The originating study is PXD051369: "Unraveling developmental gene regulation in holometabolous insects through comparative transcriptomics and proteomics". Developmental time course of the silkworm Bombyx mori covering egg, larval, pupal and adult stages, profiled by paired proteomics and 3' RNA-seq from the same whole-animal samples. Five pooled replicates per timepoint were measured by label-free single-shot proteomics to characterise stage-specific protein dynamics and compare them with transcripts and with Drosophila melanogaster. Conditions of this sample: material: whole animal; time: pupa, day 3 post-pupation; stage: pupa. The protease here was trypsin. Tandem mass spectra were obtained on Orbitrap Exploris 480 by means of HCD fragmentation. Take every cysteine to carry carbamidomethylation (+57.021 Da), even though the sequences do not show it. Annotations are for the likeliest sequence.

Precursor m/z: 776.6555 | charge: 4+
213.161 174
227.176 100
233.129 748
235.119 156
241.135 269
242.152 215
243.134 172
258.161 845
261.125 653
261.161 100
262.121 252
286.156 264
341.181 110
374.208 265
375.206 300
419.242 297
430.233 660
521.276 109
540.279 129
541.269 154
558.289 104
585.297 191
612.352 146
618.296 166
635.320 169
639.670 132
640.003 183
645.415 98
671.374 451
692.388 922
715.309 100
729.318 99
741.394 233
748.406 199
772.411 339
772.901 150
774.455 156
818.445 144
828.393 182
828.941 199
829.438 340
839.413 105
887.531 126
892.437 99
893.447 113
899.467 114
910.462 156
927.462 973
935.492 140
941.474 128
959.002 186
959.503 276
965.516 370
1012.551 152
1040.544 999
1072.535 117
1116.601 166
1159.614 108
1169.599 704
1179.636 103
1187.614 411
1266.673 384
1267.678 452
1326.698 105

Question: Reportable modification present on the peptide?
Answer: No, there is none to report.

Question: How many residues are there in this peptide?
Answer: The peptide is 26 residues long.

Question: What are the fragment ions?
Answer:
- b2, 213.161
- y2-H2O, 242.152
- y2-NH3, 243.134
- int(PDK), 341.181
- int(PYL), 374.208
- int(LFN), 375.206
- int(LFPY), 521.276
- int(PDKAQ), 540.279
- y10++, 585.297
- b5, 612.352
- int(PYLFN), 635.320
- y16+++, 639.670
- y16+++ isotope, 640.003
- y6, 671.374
- b6, 741.394
- int(PYLFNI), 748.406
- y14++, 828.941
- y14++ isotope, 829.438
- a8, 899.467
- b8, 927.462
- y8, 935.492
- y16++, 959.002
- b16-NH3++, 959.503
- a9, 1012.551
- b9, 1040.544
- y9, 1072.535
- a10, 1159.614
- y10, 1169.599
- b10, 1187.614

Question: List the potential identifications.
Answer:
#1 VLVYHEGELFPYLFNIPHYTPDKAQL (confidence 0.99)
Likely co-fragmented peptide: WVSTIFFLQPEGK/2 at m/z 776.42, with b2 286.156, y4 430.233, y5 558.289, y7 818.445, y8 965.516, y10 1179.636, y11 1266.673